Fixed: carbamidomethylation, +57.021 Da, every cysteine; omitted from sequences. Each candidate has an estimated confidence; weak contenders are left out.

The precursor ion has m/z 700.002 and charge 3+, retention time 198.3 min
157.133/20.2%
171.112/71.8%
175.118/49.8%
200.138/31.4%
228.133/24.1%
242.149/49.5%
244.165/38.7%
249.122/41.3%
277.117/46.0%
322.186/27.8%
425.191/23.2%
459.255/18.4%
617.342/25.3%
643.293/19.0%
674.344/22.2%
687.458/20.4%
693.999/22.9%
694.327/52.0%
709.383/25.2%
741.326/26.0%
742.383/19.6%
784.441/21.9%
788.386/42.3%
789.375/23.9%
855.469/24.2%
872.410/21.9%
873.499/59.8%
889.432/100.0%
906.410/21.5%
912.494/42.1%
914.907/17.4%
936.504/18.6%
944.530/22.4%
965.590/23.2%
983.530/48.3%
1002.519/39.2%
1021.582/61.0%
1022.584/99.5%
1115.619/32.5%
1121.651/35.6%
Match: GIVNNLAEPVFSSDTPMIR with a calcium ion in place of two protons (+37.947 Da) (unlocalised)
Certainty: outside chance, 30%
Interpreted peaks:
157.133/20.2% [?]
171.112/71.8% [b2]
175.118/49.8% [y1]
200.138/31.4% [?]
228.133/24.1% [?]
242.149/49.5% [?]
244.165/38.7% [?]
249.122/41.3% [?]
277.117/46.0% [?]
322.186/27.8% [?]
425.191/23.2% [?]
459.255/18.4% [?]
617.342/25.3% [y5]
643.293/19.0% [?]
674.344/22.2% [?]
687.458/20.4% [?]
693.999/22.9% [p-H2O(3+)]
694.327/52.0% [p-NH3(3+)]
709.383/25.2% [?]
741.326/26.0% [?]
742.383/19.6% [?]
784.441/21.9% [?]
788.386/42.3% [?]
789.375/23.9% [?]
855.469/24.2% [?]
872.410/21.9% [?]
873.499/59.8% [?]
889.432/100.0% [?]
906.410/21.5% [y16-NH3(2+)]
912.494/42.1% [?]
914.907/17.4% [y16(2+)]
936.504/18.6% [?]
944.530/22.4% [?]
965.590/23.2% [?]
983.530/48.3% [?]
1002.519/39.2% [?]
1021.582/61.0% [?]
1022.584/99.5% [?]
1115.619/32.5% [?]
1121.651/35.6% [?]

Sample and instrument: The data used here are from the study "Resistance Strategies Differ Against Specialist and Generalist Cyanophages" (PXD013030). The peptides result from digestion with trypsin. Run on Q Exactive, fragmented with HCD.